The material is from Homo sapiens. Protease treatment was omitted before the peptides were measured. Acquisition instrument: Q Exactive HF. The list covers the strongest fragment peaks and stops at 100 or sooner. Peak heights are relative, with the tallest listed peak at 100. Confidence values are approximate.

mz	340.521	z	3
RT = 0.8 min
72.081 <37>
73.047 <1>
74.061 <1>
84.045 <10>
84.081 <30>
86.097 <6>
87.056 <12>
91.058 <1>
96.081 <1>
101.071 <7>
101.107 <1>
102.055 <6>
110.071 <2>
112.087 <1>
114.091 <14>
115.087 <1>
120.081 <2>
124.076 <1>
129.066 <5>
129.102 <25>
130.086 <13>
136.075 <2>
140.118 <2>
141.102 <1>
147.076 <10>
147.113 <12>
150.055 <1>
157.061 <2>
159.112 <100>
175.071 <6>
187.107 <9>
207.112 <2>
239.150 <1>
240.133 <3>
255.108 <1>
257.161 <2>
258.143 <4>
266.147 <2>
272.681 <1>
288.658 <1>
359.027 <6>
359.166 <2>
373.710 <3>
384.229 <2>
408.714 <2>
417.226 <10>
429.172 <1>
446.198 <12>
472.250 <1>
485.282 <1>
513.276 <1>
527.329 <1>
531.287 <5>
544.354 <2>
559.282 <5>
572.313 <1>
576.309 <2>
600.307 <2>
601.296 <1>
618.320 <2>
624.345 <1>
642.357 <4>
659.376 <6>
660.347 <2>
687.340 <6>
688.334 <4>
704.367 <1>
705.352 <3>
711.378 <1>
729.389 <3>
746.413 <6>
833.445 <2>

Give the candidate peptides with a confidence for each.
SVSSDRIQK
Match confidence: 0.99
Could also be: -

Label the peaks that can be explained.
159.112 a2 | 72.081 Imm-V | 84.081 Imm-K-NH3 | 129.102 y1-H2O | 130.086 y1-NH3 | 446.198 int. SSDR | 147.113 y1 | 147.076 int. SS-CO | 417.226 y7^2+ | 84.045 Imm-Q-NH3 | 187.107 b2 | 101.071 Imm-Q | 659.376 y5 | 86.097 Imm-L/I | 175.071 int. SS | 746.413 y6 | 258.143 y2-NH3 | 642.357 y5-NH3 | 373.710 y6^2+ | 729.389 y6-NH3 | 833.445 y7 | 544.354 y4 | 257.161 y2-H2O | 408.714 y7-NH3^2+ | 359.166 int. SDR | 157.061 int. SS-H2O | 272.681 y4^2+ | 74.061 y1^2+ | 101.107 Imm-K | 527.329 y4-NH3 | 513.276 int. DRIQ | 112.087 Imm-R-NH3 | 472.250 int. SDRI

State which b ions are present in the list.
b2.

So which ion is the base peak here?
The peak at m/z 159.112 belongs to a2, i.e. the first 2 residues (SV), charge 1+, minus CO.